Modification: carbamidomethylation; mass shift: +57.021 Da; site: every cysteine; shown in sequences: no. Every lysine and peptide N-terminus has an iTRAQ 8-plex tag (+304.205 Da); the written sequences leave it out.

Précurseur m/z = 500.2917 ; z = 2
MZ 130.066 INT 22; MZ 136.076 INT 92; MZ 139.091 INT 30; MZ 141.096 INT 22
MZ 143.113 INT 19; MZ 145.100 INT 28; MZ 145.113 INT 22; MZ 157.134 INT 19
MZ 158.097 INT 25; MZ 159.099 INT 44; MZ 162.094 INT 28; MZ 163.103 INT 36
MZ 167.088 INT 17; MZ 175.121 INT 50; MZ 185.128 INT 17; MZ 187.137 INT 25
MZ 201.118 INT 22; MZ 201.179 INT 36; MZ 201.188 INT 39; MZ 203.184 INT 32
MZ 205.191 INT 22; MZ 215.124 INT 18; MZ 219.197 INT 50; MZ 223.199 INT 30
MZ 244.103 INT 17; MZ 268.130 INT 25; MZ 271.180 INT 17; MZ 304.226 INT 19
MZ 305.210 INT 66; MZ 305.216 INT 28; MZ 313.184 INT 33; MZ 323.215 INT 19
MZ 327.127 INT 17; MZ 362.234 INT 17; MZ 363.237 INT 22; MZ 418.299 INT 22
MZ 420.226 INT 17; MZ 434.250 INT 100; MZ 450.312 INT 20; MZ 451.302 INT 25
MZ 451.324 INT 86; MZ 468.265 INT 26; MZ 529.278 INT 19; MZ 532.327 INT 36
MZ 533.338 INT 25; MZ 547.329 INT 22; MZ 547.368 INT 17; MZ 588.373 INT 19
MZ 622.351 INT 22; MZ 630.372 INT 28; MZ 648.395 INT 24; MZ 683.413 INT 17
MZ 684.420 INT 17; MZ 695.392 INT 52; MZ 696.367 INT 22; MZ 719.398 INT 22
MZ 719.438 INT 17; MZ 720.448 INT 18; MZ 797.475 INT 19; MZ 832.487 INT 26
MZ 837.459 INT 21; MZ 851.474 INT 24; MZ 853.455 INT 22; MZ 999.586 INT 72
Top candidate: none found
Neutral mass: 998.569 Da

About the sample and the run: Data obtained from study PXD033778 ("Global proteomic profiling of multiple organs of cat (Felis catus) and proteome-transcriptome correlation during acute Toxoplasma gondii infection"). Organism(s): Felis catus. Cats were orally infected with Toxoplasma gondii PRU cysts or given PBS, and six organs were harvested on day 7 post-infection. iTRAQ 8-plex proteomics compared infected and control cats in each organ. Experimental condition: time: 7 days post-infection. The digest was prepared with trypsin. Acquired on TripleTOF 5600.